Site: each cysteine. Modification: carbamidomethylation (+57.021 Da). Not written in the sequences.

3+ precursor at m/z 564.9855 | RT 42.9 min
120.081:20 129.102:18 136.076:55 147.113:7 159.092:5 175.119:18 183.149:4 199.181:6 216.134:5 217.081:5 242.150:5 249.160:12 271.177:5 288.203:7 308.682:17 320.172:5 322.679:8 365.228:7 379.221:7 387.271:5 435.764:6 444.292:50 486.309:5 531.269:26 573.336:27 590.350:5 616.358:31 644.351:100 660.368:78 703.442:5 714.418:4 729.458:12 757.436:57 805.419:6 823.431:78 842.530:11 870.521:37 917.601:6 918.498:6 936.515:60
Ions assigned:
- 175.119: y1 +R
- 288.203: y2 +L
- 387.271: y3 +V
- 444.292: y4 +G
- 573.336: y5 +E
- 660.368: y6 +S
- 823.431: y7 +Y
- 936.515: y8 +L
- 320.172: b2 +YR
- 531.269: b4 +PN
- 644.351: b5 +I
- 322.679: b5++
- 757.436: b6 +I
- 379.221: b6++
- 870.521: b7 +L
- 435.764: b7++
- 271.177: y2-NH3
- 805.419: y7-H2O
- 918.498: y8-H2O
- 616.358: a5
- 842.530: a7
- 217.081: int SE
- 714.418: int PNIILY
- 136.076: imm(Y)
Possible identities:
#1 YRPNIILYSEGVLR 0.99
PTMs: none
Molecular formula: C78H125N21O21
Calculated monoisotopic mass: 1691.9359 Da
Mass error: -0.7 ppm
Matched intensity: 83%
Order not fixed by the main ion series: Y1-R2, P3-N4

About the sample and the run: Sample details: run type: standard. Ion dissociation was performed by HCD. Material: synthetic peptides.